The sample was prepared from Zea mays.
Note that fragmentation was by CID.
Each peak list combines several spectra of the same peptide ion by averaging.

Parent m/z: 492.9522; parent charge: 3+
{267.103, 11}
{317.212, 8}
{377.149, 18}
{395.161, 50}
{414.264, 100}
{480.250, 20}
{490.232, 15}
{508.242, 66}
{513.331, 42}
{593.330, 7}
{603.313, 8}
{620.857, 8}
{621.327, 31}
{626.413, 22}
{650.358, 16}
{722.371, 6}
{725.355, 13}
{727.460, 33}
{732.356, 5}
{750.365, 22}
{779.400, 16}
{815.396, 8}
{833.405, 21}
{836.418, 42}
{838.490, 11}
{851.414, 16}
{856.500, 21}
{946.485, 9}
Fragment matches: 267.103: b2; 317.212: y3; 377.149: b3-H2O; 395.161: b3; 414.264: y4; 480.250: a4; 490.232: b4-H2O; 508.242: b4; 513.331: y5; 593.330: a5; 603.313: b5-H2O; 621.327: b5; 626.413: y6; 722.371: a6; 727.460: y7; 732.356: b6-H2O; 750.365: b6; 833.405: b7-H2O; 838.490: y8-H2O; 851.414: b7; 856.500: y8; 946.485: b8-H2O
Call: EHQIIETLVPGLK
Assignment confidence: 99%
Mods: none
Elemental formula: C67H113N17O20
Intensity explained: 84%
Bonds covered: 9 of 12
Order not fixed by the main ion series: E1-H2, G11-K13